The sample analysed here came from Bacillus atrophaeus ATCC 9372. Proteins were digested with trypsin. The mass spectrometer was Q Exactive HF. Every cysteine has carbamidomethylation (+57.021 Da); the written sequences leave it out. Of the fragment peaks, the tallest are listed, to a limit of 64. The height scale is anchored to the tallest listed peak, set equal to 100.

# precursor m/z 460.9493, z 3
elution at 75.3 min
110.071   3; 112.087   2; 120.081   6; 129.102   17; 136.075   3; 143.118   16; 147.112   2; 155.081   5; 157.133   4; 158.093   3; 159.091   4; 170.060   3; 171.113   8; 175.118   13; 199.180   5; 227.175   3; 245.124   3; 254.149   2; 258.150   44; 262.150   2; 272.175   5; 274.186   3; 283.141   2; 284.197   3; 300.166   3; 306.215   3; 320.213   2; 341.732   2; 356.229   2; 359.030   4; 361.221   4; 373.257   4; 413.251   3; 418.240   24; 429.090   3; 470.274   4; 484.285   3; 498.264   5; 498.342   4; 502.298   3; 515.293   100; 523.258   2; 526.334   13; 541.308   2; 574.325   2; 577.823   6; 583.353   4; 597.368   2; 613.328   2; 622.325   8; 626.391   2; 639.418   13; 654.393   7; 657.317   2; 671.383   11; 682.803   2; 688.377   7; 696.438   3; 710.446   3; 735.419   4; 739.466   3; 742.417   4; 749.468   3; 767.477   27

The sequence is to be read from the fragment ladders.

At charge 3+, a precursor m/z of 460.9493 gives a neutral mass of 1379.826 Da.

y series, C-terminal residue first, counted from water plus a proton (19.018):
y1 175.118: +156.100 = R
y2 262.150: +87.032 = S
y3 361.221: +99.071 = V
y4 418.240: +57.019 = G
y5 515.293: +97.053 = P
y? 671.383: +156.090 = maybe R, or G + V; order not shown
y? 742.417: +71.034 = A
What is left from the last y ion to MH+: 638.42 = a gap, not read here

Beginning at a proton (1.007), read the b ions from the N-terminus:
b? 300.166: +299.159 = maybe L/I + W; order not shown
b? 413.251: +113.085 = L/I
b? 526.334: +113.083 = L/I
b? 639.418: +113.084 = L/I
b? 767.477: +128.059 = maybe Q, or A + G; order not shown

Given the precursor mass, the b ion at 767.477 and the y ion at 671.383 break bonds that are 57.02 apart: G
Given the precursor mass, the b ion at 767.477 and the y ion at 515.293 break bonds that are 99.07 apart: V

These steps get as far as {299.159}LLLAGVPGVSR, leaving the gaps open. Mass does not tell L from I, so L stands for either.

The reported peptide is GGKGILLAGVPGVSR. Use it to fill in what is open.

The gap of 299.159 is GGKG, calculated 299.159.
The whole peptide comes to 1379.825 Da, against 1379.826 measured.

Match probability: 0.99
Fragment matches:
y5+: 515.293
y5++: 258.150
b9+: 767.477
y4+: 418.240
internal GI-CO: 143.118
b6+: 526.334
y1+: 175.118
b7+: 639.418
y7+: 671.383
internal GI: 171.113
y5-NH3+: 498.264
internal IL-CO: 199.180
internal PG: 155.081
y8+: 742.417
y3+: 361.221
a6+: 498.342
b5+: 413.251
internal IL: 227.175
internal GIL: 284.197
b4+: 300.166
b9-H2O+: 749.468
y1-NH3+: 158.093
y2-NH3+: 245.124
b12-NH3++: 502.298
internal GVP: 254.149
internal GKGI: 356.229
b4-NH3+: 283.141
imm R-NH3: 112.087
y2+: 262.150
b7++: 320.213